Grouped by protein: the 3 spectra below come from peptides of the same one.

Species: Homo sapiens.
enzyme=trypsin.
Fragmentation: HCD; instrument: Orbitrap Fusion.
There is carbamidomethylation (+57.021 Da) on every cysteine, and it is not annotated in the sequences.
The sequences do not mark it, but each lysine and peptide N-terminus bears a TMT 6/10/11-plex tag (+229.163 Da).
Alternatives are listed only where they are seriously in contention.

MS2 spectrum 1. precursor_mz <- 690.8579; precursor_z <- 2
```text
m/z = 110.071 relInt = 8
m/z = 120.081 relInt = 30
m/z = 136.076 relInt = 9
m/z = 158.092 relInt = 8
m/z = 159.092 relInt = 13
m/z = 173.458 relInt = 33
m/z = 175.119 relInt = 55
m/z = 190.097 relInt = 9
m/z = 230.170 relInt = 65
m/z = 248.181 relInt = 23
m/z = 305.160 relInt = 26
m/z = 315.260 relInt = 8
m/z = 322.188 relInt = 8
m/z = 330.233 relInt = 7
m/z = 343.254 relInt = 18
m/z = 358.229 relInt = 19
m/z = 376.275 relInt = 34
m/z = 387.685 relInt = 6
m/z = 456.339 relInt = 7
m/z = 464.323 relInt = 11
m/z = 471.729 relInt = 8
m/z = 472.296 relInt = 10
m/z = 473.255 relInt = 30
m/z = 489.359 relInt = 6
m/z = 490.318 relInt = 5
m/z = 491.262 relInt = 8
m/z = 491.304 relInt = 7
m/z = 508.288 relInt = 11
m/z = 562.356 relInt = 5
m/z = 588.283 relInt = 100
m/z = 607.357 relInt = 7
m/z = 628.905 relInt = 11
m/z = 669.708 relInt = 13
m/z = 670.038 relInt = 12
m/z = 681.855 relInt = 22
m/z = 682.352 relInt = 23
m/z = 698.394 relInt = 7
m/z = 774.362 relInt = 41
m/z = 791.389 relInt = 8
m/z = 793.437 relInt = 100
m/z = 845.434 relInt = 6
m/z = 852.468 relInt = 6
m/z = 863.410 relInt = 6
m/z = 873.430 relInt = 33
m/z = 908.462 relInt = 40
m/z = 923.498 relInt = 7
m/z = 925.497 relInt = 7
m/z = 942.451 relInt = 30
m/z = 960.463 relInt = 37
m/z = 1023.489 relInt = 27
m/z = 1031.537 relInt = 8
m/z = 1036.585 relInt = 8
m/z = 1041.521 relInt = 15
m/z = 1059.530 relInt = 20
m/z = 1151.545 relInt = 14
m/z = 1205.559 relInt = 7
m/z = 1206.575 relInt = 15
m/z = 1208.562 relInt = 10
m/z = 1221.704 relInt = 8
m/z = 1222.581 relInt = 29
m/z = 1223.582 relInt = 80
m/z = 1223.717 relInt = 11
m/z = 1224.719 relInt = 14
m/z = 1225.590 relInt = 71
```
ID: QDDWVSVFR - 99%
Marked peaks:
```text
m/z = 110.071 relInt = 8 ann = n/a
m/z = 120.081 relInt = 30 ann = immonium F
m/z = 136.076 relInt = 9 ann = n/a
m/z = 158.092 relInt = 8 ann = y1-NH3
m/z = 159.092 relInt = 13 ann = immonium W
m/z = 173.458 relInt = 33 ann = n/a
m/z = 175.119 relInt = 55 ann = y1
m/z = 190.097 relInt = 9 ann = n/a
m/z = 230.170 relInt = 65 ann = tag ion
m/z = 248.181 relInt = 23 ann = n/a
m/z = 305.160 relInt = 26 ann = y2-NH3
m/z = 315.260 relInt = 8 ann = n/a
m/z = 322.188 relInt = 8 ann = y2
m/z = 330.233 relInt = 7 ann = a1
m/z = 343.254 relInt = 18 ann = n/a
m/z = 358.229 relInt = 19 ann = b1
m/z = 376.275 relInt = 34 ann = n/a
m/z = 387.685 relInt = 6 ann = n/a
m/z = 456.339 relInt = 7 ann = n/a
m/z = 464.323 relInt = 11 ann = n/a
m/z = 471.729 relInt = 8 ann = n/a
m/z = 472.296 relInt = 10 ann = n/a
m/z = 473.255 relInt = 30 ann = b2
m/z = 489.359 relInt = 6 ann = n/a
m/z = 490.318 relInt = 5 ann = n/a
m/z = 491.262 relInt = 8 ann = y4-NH3
m/z = 491.304 relInt = 7 ann = n/a
m/z = 508.288 relInt = 11 ann = y4
m/z = 562.356 relInt = 5 ann = n/a
m/z = 588.283 relInt = 100 ann = b3
m/z = 607.357 relInt = 7 ann = y5
m/z = 628.905 relInt = 11 ann = n/a
m/z = 669.708 relInt = 13 ann = n/a
m/z = 670.038 relInt = 12 ann = n/a
m/z = 681.855 relInt = 22 ann = precursor-H2O^2
m/z = 682.352 relInt = 23 ann = precursor-NH3^2
m/z = 698.394 relInt = 7 ann = n/a
m/z = 774.362 relInt = 41 ann = b4
m/z = 791.389 relInt = 8 ann = n/a
m/z = 793.437 relInt = 100 ann = y6
m/z = 845.434 relInt = 6 ann = a5
m/z = 852.468 relInt = 6 ann = n/a
m/z = 863.410 relInt = 6 ann = n/a
m/z = 873.430 relInt = 33 ann = b5
m/z = 908.462 relInt = 40 ann = y7
m/z = 923.498 relInt = 7 ann = n/a
m/z = 925.497 relInt = 7 ann = n/a
m/z = 942.451 relInt = 30 ann = b6-H2O
m/z = 960.463 relInt = 37 ann = b6
m/z = 1023.489 relInt = 27 ann = y8
m/z = 1031.537 relInt = 8 ann = a7
m/z = 1036.585 relInt = 8 ann = n/a
m/z = 1041.521 relInt = 15 ann = b7-H2O
m/z = 1059.530 relInt = 20 ann = b7
m/z = 1151.545 relInt = 14 ann = n/a
m/z = 1205.559 relInt = 7 ann = n/a
m/z = 1206.575 relInt = 15 ann = n/a
m/z = 1208.562 relInt = 10 ann = n/a
m/z = 1221.704 relInt = 8 ann = n/a
m/z = 1222.581 relInt = 29 ann = n/a
m/z = 1223.582 relInt = 80 ann = n/a
m/z = 1223.717 relInt = 11 ann = n/a
m/z = 1224.719 relInt = 14 ann = n/a
m/z = 1225.590 relInt = 71 ann = n/a
```

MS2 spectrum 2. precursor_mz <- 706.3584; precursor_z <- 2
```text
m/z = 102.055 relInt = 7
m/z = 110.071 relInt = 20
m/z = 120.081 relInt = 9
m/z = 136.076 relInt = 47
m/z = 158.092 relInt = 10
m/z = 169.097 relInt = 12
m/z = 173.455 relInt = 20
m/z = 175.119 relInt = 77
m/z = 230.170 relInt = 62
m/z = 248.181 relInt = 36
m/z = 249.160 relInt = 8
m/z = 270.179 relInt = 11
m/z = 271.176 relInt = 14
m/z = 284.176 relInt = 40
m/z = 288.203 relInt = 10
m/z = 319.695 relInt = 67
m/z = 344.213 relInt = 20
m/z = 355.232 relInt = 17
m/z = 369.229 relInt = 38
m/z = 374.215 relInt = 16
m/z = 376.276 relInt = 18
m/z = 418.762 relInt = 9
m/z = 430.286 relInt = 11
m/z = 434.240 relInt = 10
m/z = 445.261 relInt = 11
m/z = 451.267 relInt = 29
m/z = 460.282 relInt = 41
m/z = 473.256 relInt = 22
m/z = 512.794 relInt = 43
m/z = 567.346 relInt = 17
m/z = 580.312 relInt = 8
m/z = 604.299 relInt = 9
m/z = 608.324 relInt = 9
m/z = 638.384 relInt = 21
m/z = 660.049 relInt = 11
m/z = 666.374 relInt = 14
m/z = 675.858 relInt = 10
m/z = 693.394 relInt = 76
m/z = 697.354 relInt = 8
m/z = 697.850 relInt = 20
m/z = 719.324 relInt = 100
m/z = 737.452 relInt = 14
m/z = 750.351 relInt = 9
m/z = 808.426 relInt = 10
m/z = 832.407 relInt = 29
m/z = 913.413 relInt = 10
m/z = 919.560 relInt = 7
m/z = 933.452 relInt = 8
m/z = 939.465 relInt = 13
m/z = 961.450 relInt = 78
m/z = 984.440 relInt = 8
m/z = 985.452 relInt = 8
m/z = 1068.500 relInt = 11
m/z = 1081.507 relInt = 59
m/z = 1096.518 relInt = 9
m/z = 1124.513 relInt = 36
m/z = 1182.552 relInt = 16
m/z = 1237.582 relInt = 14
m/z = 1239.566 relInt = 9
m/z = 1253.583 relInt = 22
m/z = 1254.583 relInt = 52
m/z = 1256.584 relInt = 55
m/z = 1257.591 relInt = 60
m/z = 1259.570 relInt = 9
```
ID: NEMDIEYIR - 99%
Marked peaks:
```text
m/z = 102.055 relInt = 7 ann = immonium E
m/z = 110.071 relInt = 20 ann = n/a
m/z = 120.081 relInt = 9 ann = n/a
m/z = 136.076 relInt = 47 ann = immonium Y
m/z = 158.092 relInt = 10 ann = y1-NH3
m/z = 169.097 relInt = 12 ann = n/a
m/z = 173.455 relInt = 20 ann = n/a
m/z = 175.119 relInt = 77 ann = y1
m/z = 230.170 relInt = 62 ann = tag ion
m/z = 248.181 relInt = 36 ann = n/a
m/z = 249.160 relInt = 8 ann = n/a
m/z = 270.179 relInt = 11 ann = n/a
m/z = 271.176 relInt = 14 ann = y2-NH3
m/z = 284.176 relInt = 40 ann = n/a
m/z = 288.203 relInt = 10 ann = y2
m/z = 319.695 relInt = 67 ann = n/a
m/z = 344.213 relInt = 20 ann = b1
m/z = 355.232 relInt = 17 ann = n/a
m/z = 369.229 relInt = 38 ann = n/a
m/z = 374.215 relInt = 16 ann = n/a
m/z = 376.276 relInt = 18 ann = n/a
m/z = 418.762 relInt = 9 ann = n/a
m/z = 430.286 relInt = 11 ann = n/a
m/z = 434.240 relInt = 10 ann = y3-NH3
m/z = 445.261 relInt = 11 ann = a2
m/z = 451.267 relInt = 29 ann = y3
m/z = 460.282 relInt = 41 ann = n/a
m/z = 473.256 relInt = 22 ann = b2
m/z = 512.794 relInt = 43 ann = n/a
m/z = 567.346 relInt = 17 ann = n/a
m/z = 580.312 relInt = 8 ann = y4
m/z = 604.299 relInt = 9 ann = b3
m/z = 608.324 relInt = 9 ann = n/a
m/z = 638.384 relInt = 21 ann = n/a
m/z = 660.049 relInt = 11 ann = n/a
m/z = 666.374 relInt = 14 ann = n/a
m/z = 675.858 relInt = 10 ann = n/a
m/z = 693.394 relInt = 76 ann = y5
m/z = 697.354 relInt = 8 ann = precursor-H2O^2
m/z = 697.850 relInt = 20 ann = precursor-NH3^2
m/z = 719.324 relInt = 100 ann = b4
m/z = 737.452 relInt = 14 ann = n/a
m/z = 750.351 relInt = 9 ann = n/a
m/z = 808.426 relInt = 10 ann = y6
m/z = 832.407 relInt = 29 ann = b5
m/z = 913.413 relInt = 10 ann = n/a
m/z = 919.560 relInt = 7 ann = n/a
m/z = 933.452 relInt = 8 ann = a6
m/z = 939.465 relInt = 13 ann = y7
m/z = 961.450 relInt = 78 ann = b6
m/z = 984.440 relInt = 8 ann = n/a
m/z = 985.452 relInt = 8 ann = n/a
m/z = 1068.500 relInt = 11 ann = y8
m/z = 1081.507 relInt = 59 ann = n/a
m/z = 1096.518 relInt = 9 ann = a7
m/z = 1124.513 relInt = 36 ann = b7
m/z = 1182.552 relInt = 16 ann = n/a
m/z = 1237.582 relInt = 14 ann = n/a
m/z = 1239.566 relInt = 9 ann = n/a
m/z = 1253.583 relInt = 22 ann = n/a
m/z = 1254.583 relInt = 52 ann = n/a
m/z = 1256.584 relInt = 55 ann = n/a
m/z = 1257.591 relInt = 60 ann = n/a
m/z = 1259.570 relInt = 9 ann = n/a
```

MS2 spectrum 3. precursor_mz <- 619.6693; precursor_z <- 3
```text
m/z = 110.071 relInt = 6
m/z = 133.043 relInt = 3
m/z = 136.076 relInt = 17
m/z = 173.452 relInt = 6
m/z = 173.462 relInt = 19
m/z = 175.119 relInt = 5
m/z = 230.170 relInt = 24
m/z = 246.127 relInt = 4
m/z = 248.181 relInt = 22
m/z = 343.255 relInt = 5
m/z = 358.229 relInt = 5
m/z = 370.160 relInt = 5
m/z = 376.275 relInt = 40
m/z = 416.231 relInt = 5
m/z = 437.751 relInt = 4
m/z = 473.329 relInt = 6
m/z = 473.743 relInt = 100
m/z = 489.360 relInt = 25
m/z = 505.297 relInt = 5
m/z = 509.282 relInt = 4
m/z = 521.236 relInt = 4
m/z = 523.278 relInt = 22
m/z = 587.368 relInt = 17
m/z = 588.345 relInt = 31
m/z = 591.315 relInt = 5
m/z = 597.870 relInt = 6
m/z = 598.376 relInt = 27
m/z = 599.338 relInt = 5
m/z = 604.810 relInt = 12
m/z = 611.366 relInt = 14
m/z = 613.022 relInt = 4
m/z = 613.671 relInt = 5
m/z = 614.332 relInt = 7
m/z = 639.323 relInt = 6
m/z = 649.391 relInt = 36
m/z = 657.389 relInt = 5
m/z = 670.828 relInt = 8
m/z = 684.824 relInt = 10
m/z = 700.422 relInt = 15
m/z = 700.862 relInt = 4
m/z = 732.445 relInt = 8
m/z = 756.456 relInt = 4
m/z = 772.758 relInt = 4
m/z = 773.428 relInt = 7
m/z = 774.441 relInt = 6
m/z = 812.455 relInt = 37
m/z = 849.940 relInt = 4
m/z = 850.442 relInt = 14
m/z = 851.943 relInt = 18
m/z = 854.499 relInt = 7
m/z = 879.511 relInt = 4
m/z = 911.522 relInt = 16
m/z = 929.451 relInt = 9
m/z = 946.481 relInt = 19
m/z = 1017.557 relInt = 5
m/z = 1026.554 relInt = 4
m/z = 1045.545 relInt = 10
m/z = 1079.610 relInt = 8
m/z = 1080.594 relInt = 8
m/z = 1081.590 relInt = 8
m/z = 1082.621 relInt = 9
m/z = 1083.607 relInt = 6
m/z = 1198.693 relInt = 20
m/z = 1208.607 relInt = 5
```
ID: RTESQDVYCIK - 99%
Marked peaks:
```text
m/z = 110.071 relInt = 6 ann = n/a
m/z = 133.043 relInt = 3 ann = immonium C(cam)
m/z = 136.076 relInt = 17 ann = immonium Y
m/z = 173.452 relInt = 6 ann = n/a
m/z = 173.462 relInt = 19 ann = n/a
m/z = 175.119 relInt = 5 ann = n/a
m/z = 230.170 relInt = 24 ann = tag ion
m/z = 246.127 relInt = 4 ann = n/a
m/z = 248.181 relInt = 22 ann = n/a
m/z = 343.255 relInt = 5 ann = n/a
m/z = 358.229 relInt = 5 ann = n/a
m/z = 370.160 relInt = 5 ann = n/a
m/z = 376.275 relInt = 40 ann = y1
m/z = 416.231 relInt = 5 ann = b5^2
m/z = 437.751 relInt = 4 ann = n/a
m/z = 473.329 relInt = 6 ann = n/a
m/z = 473.743 relInt = 100 ann = b6^2
m/z = 489.360 relInt = 25 ann = y2
m/z = 505.297 relInt = 5 ann = n/a
m/z = 509.282 relInt = 4 ann = n/a
m/z = 521.236 relInt = 4 ann = n/a
m/z = 523.278 relInt = 22 ann = b7^2
m/z = 587.368 relInt = 17 ann = n/a
m/z = 588.345 relInt = 31 ann = n/a
m/z = 591.315 relInt = 5 ann = n/a
m/z = 597.870 relInt = 6 ann = n/a
m/z = 598.376 relInt = 27 ann = n/a
m/z = 599.338 relInt = 5 ann = b3-NH3
m/z = 604.810 relInt = 12 ann = b8^2
m/z = 611.366 relInt = 14 ann = n/a
m/z = 613.022 relInt = 4 ann = n/a
m/z = 613.671 relInt = 5 ann = precursor-H2O^3
m/z = 614.332 relInt = 7 ann = n/a
m/z = 639.323 relInt = 6 ann = n/a
m/z = 649.391 relInt = 36 ann = y3
m/z = 657.389 relInt = 5 ann = n/a
m/z = 670.828 relInt = 8 ann = n/a
m/z = 684.824 relInt = 10 ann = b9^2
m/z = 700.422 relInt = 15 ann = n/a
m/z = 700.862 relInt = 4 ann = n/a
m/z = 732.445 relInt = 8 ann = n/a
m/z = 756.456 relInt = 4 ann = n/a
m/z = 772.758 relInt = 4 ann = n/a
m/z = 773.428 relInt = 7 ann = n/a
m/z = 774.441 relInt = 6 ann = n/a
m/z = 812.455 relInt = 37 ann = y4
m/z = 849.940 relInt = 4 ann = n/a
m/z = 850.442 relInt = 14 ann = n/a
m/z = 851.943 relInt = 18 ann = n/a
m/z = 854.499 relInt = 7 ann = n/a
m/z = 879.511 relInt = 4 ann = n/a
m/z = 911.522 relInt = 16 ann = y5
m/z = 929.451 relInt = 9 ann = b6-NH3
m/z = 946.481 relInt = 19 ann = b6
m/z = 1017.557 relInt = 5 ann = a7
m/z = 1026.554 relInt = 4 ann = y6
m/z = 1045.545 relInt = 10 ann = b7
m/z = 1079.610 relInt = 8 ann = n/a
m/z = 1080.594 relInt = 8 ann = n/a
m/z = 1081.590 relInt = 8 ann = n/a
m/z = 1082.621 relInt = 9 ann = n/a
m/z = 1083.607 relInt = 6 ann = n/a
m/z = 1198.693 relInt = 20 ann = n/a
m/z = 1208.607 relInt = 5 ann = b8
```

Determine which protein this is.
Cilia- and flagella-associated protein 61 (CFAP61, Q8NHU2).

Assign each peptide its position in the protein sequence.
RTESQDVYCIK (18-28), QDDWVSVFR (81-89), NEMDIEYIR (528-536).

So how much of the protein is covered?
They cover 29 of 1237 residues (2%).